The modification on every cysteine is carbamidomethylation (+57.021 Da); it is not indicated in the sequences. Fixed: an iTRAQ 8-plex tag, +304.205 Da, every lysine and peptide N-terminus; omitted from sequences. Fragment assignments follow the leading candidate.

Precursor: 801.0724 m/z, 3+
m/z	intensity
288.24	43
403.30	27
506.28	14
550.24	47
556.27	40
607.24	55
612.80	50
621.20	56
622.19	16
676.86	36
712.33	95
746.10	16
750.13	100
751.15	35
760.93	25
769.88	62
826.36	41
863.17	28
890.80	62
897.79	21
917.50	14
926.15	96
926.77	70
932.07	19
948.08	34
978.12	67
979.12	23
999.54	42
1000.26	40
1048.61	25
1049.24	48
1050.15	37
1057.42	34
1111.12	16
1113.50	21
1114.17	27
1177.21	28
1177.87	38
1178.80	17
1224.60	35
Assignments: 288.24 y(2); 403.30 y(3); 550.24 y(4); 621.20 y(5); 750.13 y(6); 863.17 y(7); 978.12 y(8); 1049.24 y(9); 897.79 y(15)^2; 506.28 b(2); 607.24 b(3); 1224.60 b(8); 676.86 b(9)^2; 712.33 b(10)^2; 769.88 b(11)^2; 826.36 b(12)^2; 890.80 b(13)^2; 926.15 b(14)^2; 1000.26 b(15)^2; 1057.42 b(16)^2; 1114.17 b(17)^2; 760.93 b(11)-H2O^2; 917.50 b(14)-H2O^2; 1048.61 b(16)-H2O^2; 622.19 y(5) isotope; 751.15 y(6) isotope; 979.12 y(8) isotope; 1050.15 y(9) isotope
Top candidate: SNTPPM[Oxidation]YLQADIEAFDIR, probability 99%
Modifications: oxidation on M6
Precursor error: +0.6 ppm
Precursor neutral mass: 2400.195 Da

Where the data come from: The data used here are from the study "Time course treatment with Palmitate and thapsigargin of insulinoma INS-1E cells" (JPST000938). The origin of the sample is Rattus rattus. Recorded for this sample: material: INS-1E insulinoma cells; strain: INS-1E. Enzymatic digestion was performed using trypsin. Acquired on LTQ Orbitrap Velos with CID. Expect fragment mass errors of up to 0.5 m/z.